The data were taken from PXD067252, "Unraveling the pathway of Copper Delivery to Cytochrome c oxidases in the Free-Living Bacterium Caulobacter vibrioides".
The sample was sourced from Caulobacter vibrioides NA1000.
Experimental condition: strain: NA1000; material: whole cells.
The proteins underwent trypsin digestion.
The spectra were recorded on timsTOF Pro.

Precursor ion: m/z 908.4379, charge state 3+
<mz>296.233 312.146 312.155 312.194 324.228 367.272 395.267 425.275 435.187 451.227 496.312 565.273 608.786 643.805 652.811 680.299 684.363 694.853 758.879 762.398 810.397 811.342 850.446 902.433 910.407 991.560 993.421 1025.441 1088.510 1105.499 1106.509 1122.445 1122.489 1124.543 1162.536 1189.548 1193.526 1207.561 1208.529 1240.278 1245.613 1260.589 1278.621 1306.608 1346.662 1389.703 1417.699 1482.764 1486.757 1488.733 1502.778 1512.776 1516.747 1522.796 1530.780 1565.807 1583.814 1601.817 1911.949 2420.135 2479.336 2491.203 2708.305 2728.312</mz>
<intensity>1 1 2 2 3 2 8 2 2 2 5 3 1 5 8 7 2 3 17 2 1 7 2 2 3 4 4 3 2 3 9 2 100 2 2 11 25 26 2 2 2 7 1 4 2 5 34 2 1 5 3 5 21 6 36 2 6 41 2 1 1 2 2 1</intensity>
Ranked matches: {"AYAEGDRETLTPLLAPDVMDNFER": "99%"}
Formula: C118H183N31O41S | Calculated monoisotopic mass: 2722.2908 Da | Bonds covered: 15 of 23 | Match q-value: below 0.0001 | Precursor neutral mass: 2722.292 Da | Residues whose order the peaks leave open: A1-E4, G5-T9, E23-R24
Ions assigned:
m/z 451.227: y3
m/z 565.273: y4
m/z 680.299: y5
m/z 811.342: y6
m/z 910.407: y7
m/z 1025.441: y8
m/z 1122.489: y9
m/z 1193.526: y10
m/z 1306.608: y11
m/z 1516.747: y13
m/z 758.879: y13^2
m/z 435.187: b4
m/z 993.421: b9
m/z 1106.509: b10
m/z 1207.561: b11
m/z 652.811: b12^2
m/z 1417.699: b13
m/z 1530.780: b14
m/z 1601.817: b15
m/z 2420.135: b22
m/z 1088.510: b10-H2O
m/z 1189.548: b11-H2O
m/z 643.805: b12-H2O^2
m/z 1512.776: b14-H2O
m/z 1583.814: b15-H2O
m/z 1389.703: a13
m/z 1502.778: a14
m/z 902.433: p-H2O^3
m/z 312.155: internal PDV
m/z 312.194: internal LTP
m/z 324.228: internal PLL
m/z 395.267: internal PLLA
m/z 425.275: internal LTPL